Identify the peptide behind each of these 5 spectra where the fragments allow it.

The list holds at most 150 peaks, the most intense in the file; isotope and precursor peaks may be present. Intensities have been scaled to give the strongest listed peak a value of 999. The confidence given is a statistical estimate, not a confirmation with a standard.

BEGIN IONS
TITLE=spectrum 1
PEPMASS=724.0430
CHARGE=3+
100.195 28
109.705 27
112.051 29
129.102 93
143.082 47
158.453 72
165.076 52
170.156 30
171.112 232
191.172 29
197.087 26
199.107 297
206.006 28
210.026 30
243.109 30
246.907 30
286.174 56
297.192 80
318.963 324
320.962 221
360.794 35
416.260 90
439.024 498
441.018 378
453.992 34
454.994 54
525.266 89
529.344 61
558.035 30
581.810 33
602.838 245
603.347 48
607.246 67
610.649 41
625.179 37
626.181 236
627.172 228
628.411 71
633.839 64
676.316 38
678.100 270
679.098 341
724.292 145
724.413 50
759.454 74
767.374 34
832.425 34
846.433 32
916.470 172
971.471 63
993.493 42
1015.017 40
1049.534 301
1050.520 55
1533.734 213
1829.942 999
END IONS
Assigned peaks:
416.260 y4
529.344 y5
628.411 y6
759.454 y7
1533.734 y14
767.374 y14²⁺
1829.942 y17
143.082 b2
297.192 internal PAK
Peptide: AAPTPAKPMGPNDYMVIGLAR (90%)
Protein: PTS system mannose-specific EIIAB component (manX, P69799)

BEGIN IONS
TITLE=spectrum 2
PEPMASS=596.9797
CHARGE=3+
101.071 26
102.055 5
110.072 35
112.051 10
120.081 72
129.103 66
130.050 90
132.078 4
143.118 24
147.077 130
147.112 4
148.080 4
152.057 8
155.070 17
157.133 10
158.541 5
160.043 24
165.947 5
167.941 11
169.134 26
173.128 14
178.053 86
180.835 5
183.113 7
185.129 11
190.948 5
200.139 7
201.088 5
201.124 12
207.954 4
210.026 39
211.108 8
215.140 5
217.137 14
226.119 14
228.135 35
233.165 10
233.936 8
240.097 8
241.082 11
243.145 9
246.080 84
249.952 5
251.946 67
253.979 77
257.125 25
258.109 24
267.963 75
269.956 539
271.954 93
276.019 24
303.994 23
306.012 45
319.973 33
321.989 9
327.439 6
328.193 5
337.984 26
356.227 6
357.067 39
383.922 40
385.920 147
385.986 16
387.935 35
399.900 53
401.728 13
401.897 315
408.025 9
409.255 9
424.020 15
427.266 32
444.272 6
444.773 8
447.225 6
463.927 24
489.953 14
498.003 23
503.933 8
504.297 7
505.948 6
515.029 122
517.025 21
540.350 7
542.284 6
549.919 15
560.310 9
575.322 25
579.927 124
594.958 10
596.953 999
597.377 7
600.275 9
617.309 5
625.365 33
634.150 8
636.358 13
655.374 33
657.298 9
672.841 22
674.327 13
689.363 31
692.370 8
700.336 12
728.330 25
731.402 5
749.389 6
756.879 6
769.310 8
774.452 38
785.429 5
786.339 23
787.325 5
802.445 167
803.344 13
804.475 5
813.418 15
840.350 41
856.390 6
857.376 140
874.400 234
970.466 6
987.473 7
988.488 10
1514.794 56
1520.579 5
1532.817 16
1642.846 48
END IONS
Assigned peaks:
147.077 y1
674.327 y5
874.400 y7
987.473 y8
228.135 b2
356.227 b3
427.266 b4
540.350 b5
655.374 b6
328.193 b6²⁺
802.445 b7
401.728 b7²⁺
636.358 b11²⁺
1514.794 b13
1642.846 b14
130.050 y1-NH3
257.125 y2-H2O
258.109 y2-NH3
657.298 y5-NH3
786.339 y6-NH3
856.390 y7-H2O
857.376 y7-NH3
970.466 y8-NH3
672.841 y11-H2O²⁺
211.108 b2-NH3
409.255 b4-H2O
785.429 b7-NH3
692.370 b12-NH3²⁺
749.389 b13-NH3²⁺
813.418 b14-NH3²⁺
200.139 a2
774.452 a7
447.225 internal ALDF
101.071 imm Q
102.055 imm E
120.081 imm F
148.080 y1 isotope
Peptide: INKALDFIAERENQQ (99%)
Protein: Glutamate--tRNA ligase (gltX, P04805)

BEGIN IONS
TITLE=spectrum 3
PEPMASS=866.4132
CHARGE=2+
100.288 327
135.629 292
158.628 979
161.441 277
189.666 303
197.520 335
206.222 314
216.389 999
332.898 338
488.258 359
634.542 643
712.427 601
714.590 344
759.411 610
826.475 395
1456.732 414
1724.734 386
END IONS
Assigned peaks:
712.427 y6
826.475 y7
1456.732 y13
Peptide: M(+15.99)QSDEGEINPVDILR (60%)

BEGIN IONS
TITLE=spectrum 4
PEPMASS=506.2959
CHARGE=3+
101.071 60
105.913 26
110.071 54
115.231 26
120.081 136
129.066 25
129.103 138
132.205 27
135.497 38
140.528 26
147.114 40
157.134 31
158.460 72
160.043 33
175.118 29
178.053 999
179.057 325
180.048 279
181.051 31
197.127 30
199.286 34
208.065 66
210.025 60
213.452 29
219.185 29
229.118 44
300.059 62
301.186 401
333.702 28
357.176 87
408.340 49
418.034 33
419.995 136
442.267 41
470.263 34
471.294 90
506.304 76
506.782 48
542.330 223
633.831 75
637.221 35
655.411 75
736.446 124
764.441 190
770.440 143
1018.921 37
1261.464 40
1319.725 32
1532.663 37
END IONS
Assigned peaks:
147.114 y1
471.294 b4
542.330 b5
655.411 b6
770.440 b7
129.103 y1-H2O
101.071 imm Q
120.081 imm F
Peptide: FILPAIDGSTVKQK (90%)
Protein: High-affinity branched-chain amino acid transport system permease protein LivM (livM, P22729)

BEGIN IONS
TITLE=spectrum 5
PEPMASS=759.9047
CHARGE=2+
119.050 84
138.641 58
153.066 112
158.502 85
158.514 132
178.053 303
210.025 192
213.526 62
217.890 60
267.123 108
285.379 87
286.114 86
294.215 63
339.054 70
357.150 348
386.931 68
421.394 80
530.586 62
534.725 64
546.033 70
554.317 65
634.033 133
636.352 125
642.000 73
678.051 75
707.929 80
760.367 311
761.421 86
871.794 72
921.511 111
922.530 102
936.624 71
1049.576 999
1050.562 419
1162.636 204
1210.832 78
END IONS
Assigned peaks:
636.352 y5
921.511 y8
1049.576 y10
1162.636 y11
286.114 b3
357.150 b4
Peptide: GNNALGATALAQVYR (90%)
Protein: Phosphoribosylformylglycinamidine synthase (purL, Q8XA46)

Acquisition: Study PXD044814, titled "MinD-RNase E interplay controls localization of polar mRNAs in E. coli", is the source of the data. The biological material was derived from Escherichia coli. The study asks which proteins localize E. coli mRNAs to the cell poles. Polar transcripts tagged with MS2 binding sites, or an untagged binding-site control, were expressed in a minicell-producing strain. Proteins bound to MS2-GFP were pulled down from purified minicells with anti-GFP and identified by LC-MS/MS. The protease here was trypsin. These spectra were measured on Q Exactive Plus. Fragment peaks have been charge-reduced to 1+ wherever their charge could be determined.